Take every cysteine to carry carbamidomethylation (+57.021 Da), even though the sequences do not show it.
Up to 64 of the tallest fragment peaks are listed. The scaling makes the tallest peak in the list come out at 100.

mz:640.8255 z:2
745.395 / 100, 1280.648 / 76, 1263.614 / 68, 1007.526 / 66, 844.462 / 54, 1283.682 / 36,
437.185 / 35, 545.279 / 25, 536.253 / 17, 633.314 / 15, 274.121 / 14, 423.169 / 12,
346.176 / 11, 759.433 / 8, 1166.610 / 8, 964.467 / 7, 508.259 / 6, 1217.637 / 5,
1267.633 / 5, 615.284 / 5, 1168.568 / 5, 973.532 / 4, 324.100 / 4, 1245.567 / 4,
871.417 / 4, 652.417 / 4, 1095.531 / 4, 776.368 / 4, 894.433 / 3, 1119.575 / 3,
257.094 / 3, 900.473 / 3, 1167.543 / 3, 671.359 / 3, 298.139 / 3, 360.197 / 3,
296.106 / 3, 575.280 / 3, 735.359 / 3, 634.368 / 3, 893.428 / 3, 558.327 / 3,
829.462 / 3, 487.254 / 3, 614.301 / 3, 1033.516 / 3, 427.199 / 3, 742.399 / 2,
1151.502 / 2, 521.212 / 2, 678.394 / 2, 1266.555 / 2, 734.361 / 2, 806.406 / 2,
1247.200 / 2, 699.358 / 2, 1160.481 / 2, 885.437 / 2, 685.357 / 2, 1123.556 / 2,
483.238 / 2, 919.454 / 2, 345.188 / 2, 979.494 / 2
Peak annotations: {"y3": 360.197, "y5": 545.279, "y7": 745.395, "y8": 844.462, "y9": 1007.526, "b2": 274.121, "b3": 437.185, "b4": 536.253, "y6-18": 614.301, "y6-17": 615.284, "y10-18(2+)": 575.280, "a4": 508.259, "parent": 1280.648, "internal CY-28": 296.106, "internal CY": 324.100, "internal CYV": 423.169}
Candidates: {"LCYVISGQGQR": "high"}
Elemental formula: C54H89N17O17S; Calculated mass: 1279.6343 Da; Share of listed intensity explained: 61%; Bonds covered: 5 of 10; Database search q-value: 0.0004; Protein: Microtubule-associated protein 1S (Map1s, Q8C052); Taxon: Mus musculus; Peptide ends: one end was not made by the enzyme; Stretches of unproven order: L1-C2, I5-S6, G7-Q8, G9-R11

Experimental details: In terms of species, the sample is from Mus musculus. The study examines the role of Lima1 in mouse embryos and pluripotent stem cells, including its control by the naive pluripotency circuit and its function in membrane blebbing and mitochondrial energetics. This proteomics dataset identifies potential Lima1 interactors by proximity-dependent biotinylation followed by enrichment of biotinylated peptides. The peptides come from proteins digested with trypsin. Run on timsTOF Pro. Charge deconvolution was applied to those fragments whose charge was readable.